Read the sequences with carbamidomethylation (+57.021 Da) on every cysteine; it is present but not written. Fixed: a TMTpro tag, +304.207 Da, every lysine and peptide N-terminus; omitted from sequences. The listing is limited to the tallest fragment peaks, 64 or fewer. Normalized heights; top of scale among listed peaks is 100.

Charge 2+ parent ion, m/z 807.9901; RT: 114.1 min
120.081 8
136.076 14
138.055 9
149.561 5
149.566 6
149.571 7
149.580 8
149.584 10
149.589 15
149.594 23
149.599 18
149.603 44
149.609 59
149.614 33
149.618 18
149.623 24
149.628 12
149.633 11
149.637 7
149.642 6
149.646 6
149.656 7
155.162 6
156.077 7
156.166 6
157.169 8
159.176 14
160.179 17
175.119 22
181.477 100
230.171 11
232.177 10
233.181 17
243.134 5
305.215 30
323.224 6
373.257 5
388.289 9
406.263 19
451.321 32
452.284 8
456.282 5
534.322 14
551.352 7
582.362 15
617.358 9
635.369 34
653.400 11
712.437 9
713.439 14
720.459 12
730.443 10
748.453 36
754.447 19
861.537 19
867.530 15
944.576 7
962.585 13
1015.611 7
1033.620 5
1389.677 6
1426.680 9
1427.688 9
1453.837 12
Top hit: TQTIITAMK (99%)
Modified residues: only the fixed ones
Theoretical neutral mass: 1613.9672 Da
Mass error: -0.9 ppm
Explained intensity: 32%
Bonds covered: 8 of 8
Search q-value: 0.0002
Measured neutral mass: 1613.966 Da
Peak annotations: 748.453: b4; 635.369: b3; 451.321: y1; 305.215: whole tag; 861.537: b5; 406.263: b1; 754.447: y4; 582.362: y2; 867.530: y5; 534.322: b2; 962.585: b6; 720.459: a4; 653.400: y3; 730.443: b4-H2O; 617.358: b3-H2O; 1015.611: b7-H2O; 944.576: b6-H2O; 1033.620: b7; 456.282: int. QTII

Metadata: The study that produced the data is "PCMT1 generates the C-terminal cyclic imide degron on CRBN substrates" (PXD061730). The study covers Homo sapiens and Mus musculus. Conditions of this sample: run type: fraction series; material: hippocampus; tmt channels: wild type and Crbn knockout mice (4 each); fraction: 4. The enzyme used for digestion was trypsin. Instrument used: Orbitrap Eclipse. Fragmentation used: HCD.